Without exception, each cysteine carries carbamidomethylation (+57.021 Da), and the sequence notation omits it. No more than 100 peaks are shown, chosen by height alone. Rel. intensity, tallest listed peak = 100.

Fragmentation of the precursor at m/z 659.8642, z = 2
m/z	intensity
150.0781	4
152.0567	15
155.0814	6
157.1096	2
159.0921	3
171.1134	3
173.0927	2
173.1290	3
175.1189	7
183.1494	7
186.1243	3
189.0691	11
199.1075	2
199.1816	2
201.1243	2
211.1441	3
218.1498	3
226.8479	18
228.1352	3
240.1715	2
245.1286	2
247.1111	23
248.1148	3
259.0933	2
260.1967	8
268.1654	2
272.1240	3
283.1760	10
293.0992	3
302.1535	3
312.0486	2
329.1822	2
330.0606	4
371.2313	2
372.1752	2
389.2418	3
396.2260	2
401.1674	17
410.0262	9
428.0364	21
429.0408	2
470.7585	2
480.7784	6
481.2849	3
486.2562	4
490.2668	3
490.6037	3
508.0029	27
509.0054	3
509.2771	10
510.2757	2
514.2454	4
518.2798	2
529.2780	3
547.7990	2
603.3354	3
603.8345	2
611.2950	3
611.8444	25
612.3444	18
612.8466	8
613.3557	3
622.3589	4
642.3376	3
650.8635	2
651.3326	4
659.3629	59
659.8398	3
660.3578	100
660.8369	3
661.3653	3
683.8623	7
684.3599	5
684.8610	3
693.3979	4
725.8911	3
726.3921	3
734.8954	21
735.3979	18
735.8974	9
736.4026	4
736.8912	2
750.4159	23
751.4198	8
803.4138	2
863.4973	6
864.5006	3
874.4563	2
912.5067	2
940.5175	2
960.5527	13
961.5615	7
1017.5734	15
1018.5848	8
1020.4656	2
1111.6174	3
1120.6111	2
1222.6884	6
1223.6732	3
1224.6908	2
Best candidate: MGLGPIGAIYQAK
P(correct): 0.99
Runners-up: -
PTMs: none | Chemical formula: C60H99N15O16S | Precursor error: +1.8 ppm | Share of listed intensity explained: 19% | Bond coverage: 9 of 12 | Species: Escherichia coli | Neutral mass: 1317.714 Da | Peptide ends: one end was not made by the enzyme | Stretches of unproven order: M1-G2, Y10-Q11, A12-K13
Fragment assignments: {"218.1498": "y2 +AK", "509.2771": "y4 +YQ", "622.3589": "y5 +I", "693.3979": "y6 +A", "750.4159": "y7 +G", "863.4973": "y8 +I", "960.5527": "y9 +P", "480.7784": "y9^2+", "1017.5734": "y10 +G", "189.0691": "b2 +MG", "302.1535": "b3 +L", "201.1243": "y2-NH3", "329.1822": "y3-NH3", "650.8635": "prec-H2O^2+", "228.1352": "internal GLG", "268.1654": "internal LGP", "481.2849": "y9^2+ isotope", "510.2757": "y4 isotope", "751.4198": "y7 isotope", "864.5006": "y8 isotope", "961.5615": "y9 isotope", "1018.5848": "y10 isotope"}

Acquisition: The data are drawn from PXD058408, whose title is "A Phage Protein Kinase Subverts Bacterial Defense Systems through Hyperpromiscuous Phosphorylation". Sample organism: Escherichia coli. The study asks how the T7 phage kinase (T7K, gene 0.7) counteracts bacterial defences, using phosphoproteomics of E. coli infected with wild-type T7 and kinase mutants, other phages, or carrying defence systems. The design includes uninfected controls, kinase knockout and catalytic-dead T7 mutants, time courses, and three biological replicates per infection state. Cells were lysed in guanidinium buffer, proteins precipitated on filter plates and digested with trypsin, and phosphopeptides enriched with Fe-NTA beads. Sample conditions: material: cells. Digestion: trypsin. Which fragmentation method? HCD.